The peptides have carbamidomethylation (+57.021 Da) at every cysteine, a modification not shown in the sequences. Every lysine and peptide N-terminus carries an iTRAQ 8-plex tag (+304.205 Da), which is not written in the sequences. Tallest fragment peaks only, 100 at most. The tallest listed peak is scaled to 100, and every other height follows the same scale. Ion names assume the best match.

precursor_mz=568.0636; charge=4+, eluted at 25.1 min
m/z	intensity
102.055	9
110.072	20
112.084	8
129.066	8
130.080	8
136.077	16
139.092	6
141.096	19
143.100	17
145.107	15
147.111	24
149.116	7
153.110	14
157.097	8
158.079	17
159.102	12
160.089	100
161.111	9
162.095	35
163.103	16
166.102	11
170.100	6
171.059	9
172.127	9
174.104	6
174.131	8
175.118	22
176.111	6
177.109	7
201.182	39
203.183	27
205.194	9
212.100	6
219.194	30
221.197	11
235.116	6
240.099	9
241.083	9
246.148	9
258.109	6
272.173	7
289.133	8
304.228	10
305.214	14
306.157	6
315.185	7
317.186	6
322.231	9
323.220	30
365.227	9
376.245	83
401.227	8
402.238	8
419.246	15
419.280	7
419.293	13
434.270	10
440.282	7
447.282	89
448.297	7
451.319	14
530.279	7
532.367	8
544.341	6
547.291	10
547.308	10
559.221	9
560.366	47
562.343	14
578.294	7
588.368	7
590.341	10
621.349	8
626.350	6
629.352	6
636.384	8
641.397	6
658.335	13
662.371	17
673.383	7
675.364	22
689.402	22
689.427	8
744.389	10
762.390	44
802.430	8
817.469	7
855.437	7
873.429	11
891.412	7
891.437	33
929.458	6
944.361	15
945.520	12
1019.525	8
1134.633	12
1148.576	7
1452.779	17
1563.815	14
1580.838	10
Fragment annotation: 175.118 y1, 306.157 y2, 419.246 y3, 547.308 y4, 675.364 y5, 762.390 y6, 891.437 y7, 662.371 y8²⁺, 1452.779 y9, 1580.838 y10, 855.437 y11²⁺, 376.245 b1, 447.282 b2, 560.366 b3, 689.402 b4, 817.469 b5, 289.133 y2-NH3, 530.279 y4-NH3, 658.335 y5-NH3, 744.389 y6-H2O, 873.429 y7-H2O, 1563.815 y10-NH3, 419.293 a2, 532.367 a3, 102.055 Imm-E, 305.214 cleaved tag
Top candidate: AALEQEKESQQLMR
Match probability: 99%
Competing matches: none close
Chemical formula: C82[13C]14H165N27[15N]2O31S; Monoisotopic mass: 2268.2357 Da; Matched intensity: 38%; Bond coverage: 13 of 13; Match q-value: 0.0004; Protein match: Early endosome antigen 1 (Eea1, Q8BL66); Position in protein: 1184-1197; Precursor neutral mass: 2268.225 Da

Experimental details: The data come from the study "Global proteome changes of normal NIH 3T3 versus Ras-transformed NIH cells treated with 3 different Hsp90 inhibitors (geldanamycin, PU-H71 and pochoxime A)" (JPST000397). The origin of the sample is Mus musculus. Sample details: material: cultured fibroblast cells; time: 24 h treatment; medium: DMEM with 10% fetal bovine serum; mixed in run: normal NIH-3T3 and Ras-transformed NIH-3T3 cells treated with vehicle (DMSO), geldanamycin, PU-H71 or pochoxime A. enzyme=trypsin. MS used: TripleTOF 5600.